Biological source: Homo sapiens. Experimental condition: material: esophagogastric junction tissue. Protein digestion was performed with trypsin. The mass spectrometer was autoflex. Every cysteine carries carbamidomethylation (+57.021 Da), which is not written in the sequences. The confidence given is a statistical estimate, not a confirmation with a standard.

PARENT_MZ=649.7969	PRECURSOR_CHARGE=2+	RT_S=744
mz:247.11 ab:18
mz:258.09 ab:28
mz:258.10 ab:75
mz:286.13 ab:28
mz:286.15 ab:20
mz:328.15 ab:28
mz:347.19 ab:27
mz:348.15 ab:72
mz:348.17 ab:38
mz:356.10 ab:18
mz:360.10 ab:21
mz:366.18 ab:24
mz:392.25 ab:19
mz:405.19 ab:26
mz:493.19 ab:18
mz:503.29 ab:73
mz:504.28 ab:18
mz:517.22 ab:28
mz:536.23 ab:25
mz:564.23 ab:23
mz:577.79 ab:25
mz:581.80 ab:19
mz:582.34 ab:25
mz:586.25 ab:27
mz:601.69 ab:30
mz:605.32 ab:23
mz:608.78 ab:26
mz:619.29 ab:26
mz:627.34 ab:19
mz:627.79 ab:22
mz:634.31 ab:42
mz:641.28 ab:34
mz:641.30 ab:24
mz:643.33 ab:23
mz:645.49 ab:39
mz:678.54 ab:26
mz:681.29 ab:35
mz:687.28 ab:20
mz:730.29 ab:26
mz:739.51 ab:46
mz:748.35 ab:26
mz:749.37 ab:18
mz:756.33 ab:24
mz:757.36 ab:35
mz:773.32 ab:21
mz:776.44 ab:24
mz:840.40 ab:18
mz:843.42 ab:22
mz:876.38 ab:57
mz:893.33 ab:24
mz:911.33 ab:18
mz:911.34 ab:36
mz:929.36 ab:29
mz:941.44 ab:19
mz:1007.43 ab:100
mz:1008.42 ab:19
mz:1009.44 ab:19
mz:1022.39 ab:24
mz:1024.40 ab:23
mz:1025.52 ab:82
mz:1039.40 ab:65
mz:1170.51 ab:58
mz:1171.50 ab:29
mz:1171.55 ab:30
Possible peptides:
- KYMEEN(+0.98)DQLK 0.98
Backbone bonds with an ion: 7 of 9; Taxon: Homo sapiens; Measured neutral mass: 1297.579 Da; Residues whose order the peaks leave open: L9-K10
Ion assignments: 360.10 is internal EN(+0.98)D, 405.19 is b3-18, 503.29 is y4, 641.28 is precursor-17(2+), 681.29 is b5, 876.38 is y7, 893.33 is b7-18, 911.34 is b7, 1007.43 is y8, 1022.39 is b8-17, 1039.40 is b8, 1170.51 is y9